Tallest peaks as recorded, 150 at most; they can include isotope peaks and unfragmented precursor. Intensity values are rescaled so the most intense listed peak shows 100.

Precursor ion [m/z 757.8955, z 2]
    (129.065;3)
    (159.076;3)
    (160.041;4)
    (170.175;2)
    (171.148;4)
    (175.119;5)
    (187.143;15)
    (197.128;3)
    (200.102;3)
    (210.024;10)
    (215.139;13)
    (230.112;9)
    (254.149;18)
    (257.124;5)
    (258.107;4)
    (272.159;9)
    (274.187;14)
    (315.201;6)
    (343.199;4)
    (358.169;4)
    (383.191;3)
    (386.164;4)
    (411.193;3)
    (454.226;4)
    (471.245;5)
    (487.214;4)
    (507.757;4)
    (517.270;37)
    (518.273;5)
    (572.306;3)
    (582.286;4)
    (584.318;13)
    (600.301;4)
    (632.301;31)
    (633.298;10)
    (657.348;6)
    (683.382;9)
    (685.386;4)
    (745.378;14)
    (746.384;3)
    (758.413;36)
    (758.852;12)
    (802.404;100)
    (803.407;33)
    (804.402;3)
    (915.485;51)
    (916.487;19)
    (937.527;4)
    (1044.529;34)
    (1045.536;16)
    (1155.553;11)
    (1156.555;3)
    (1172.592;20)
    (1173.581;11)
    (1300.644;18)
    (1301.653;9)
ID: LTGAQELGIDGGEVR (confidence 99%)
Calculated monoisotopic mass: 1513.7736 Da | Backbone bonds with an ion: 11 of 14 | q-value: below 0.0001 | From protein: Multidrug ABC transporter ATPase (RAM_42385, A0A9R0UDC2) | Neutral mass: 1513.776 Da
Annotation:
m/z 175.12: y1
m/z 274.19: y2
m/z 517.27: y5
m/z 632.30: y6
m/z 745.38: y7
m/z 802.40: y8
m/z 915.49: y9
m/z 1044.53: y10
m/z 1172.59: y11
m/z 1300.64: y13
m/z 215.14: b2
m/z 272.16: b3
m/z 343.20: b4
m/z 600.30: b6
m/z 1155.55: y11-NH3
m/z 197.13: b2-H2O
m/z 254.15: b3-H2O
m/z 454.23: b5-NH3
m/z 582.29: b6-H2O
m/z 187.14: a2
m/z 315.20: a4
m/z 572.31: a6
m/z 129.07: int. GA
m/z 159.08: int. TG
m/z 200.10: int. AQ
m/z 230.11: int. TGA
m/z 257.12: int. GAQ
m/z 258.11: int. QE
m/z 358.17: int. TGAQ
m/z 386.16: int. GAQE
m/z 518.27: y5 isotope
m/z 633.30: y6 isotope
m/z 746.38: y7 isotope
m/z 803.41: y8 isotope
m/z 916.49: y9 isotope
m/z 1045.54: y10 isotope
m/z 1156.56: y11-NH3 isotope
m/z 1301.65: y13 isotope

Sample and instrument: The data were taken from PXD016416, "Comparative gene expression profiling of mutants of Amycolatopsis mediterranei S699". The sample was prepared from Amycolatopsis mediterranei S699. Sample details: material: cells. Protease for the digest: trypsin. The instrument was Q Exactive.